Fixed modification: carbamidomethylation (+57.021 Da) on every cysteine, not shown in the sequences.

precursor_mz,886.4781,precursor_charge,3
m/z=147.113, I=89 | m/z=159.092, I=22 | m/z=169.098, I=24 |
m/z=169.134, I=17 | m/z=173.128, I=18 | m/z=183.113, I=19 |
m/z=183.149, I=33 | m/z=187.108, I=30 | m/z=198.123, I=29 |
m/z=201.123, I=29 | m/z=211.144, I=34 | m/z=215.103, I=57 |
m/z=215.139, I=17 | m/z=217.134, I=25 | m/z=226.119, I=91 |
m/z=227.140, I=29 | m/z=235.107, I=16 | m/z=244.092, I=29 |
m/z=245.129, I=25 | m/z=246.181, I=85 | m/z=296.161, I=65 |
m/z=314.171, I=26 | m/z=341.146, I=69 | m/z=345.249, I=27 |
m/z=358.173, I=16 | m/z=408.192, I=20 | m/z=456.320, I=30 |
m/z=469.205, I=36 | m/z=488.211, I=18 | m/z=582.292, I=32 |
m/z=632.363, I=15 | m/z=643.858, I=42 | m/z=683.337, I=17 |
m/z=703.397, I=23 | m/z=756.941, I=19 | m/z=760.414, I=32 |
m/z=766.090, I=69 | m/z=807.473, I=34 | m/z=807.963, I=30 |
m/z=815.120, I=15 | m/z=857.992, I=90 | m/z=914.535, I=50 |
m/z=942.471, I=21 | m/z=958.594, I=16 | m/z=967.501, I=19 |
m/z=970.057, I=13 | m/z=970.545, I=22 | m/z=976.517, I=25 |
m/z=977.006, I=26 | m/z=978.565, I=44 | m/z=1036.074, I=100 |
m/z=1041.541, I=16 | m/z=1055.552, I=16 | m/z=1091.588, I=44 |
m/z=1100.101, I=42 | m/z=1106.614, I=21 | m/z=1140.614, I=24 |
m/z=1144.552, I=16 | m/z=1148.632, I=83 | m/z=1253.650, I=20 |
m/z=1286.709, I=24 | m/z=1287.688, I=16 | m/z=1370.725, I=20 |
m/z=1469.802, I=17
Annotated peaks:
147.11 → y1 +K
246.18 → y2 +V
345.25 → y3 +V
173.13 → y3++
632.36 → y6 +GTE
703.40 → y7 +A
1286.71 → y12
643.86 → y12++
756.94 → y14++ +LI
807.47 → y15++ +T
857.99 → y16++ +T
914.54 → y17++ +L
978.57 → y18++ +Q
1036.07 → y19++ +D
1100.10 → y20++ +Q
1148.63 → y21++ +P
766.09 → y21+++
215.10 → b2 +VD
970.06 → y18-NH3++
1091.59 → y20-NH3++
187.11 → a2
198.12 → internal-PQ-CO
215.14 → internal-LT
217.13 → internal-FP-CO
226.12 → internal-PQ
244.09 → internal-QD
245.13 → internal-FP
341.15 → internal-PQD
469.21 → internal-PQDQ
488.21 → internal-DFPQ
582.29 → internal-PQDQL
683.34 → internal-PQDQLT
Assignment: VDFPQDQLTTLIGRIQEAGTEVVK (0.99)
Mods: none
Elemental formula: C117H193N31O39
Theoretical neutral mass: 2656.4072 Da
Explained intensity: 65%
Cleavages seen: 15 of 23
Source protein: Malate dehydrogenase (MDH2, F6TYW4)
Neutral mass: 2656.412 Da

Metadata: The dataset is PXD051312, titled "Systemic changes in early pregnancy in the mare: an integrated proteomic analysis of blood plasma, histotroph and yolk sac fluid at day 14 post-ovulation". The origin of the sample is Equus caballus. Enzymatic digestion was performed using trypsin. Fragmentation: HCD.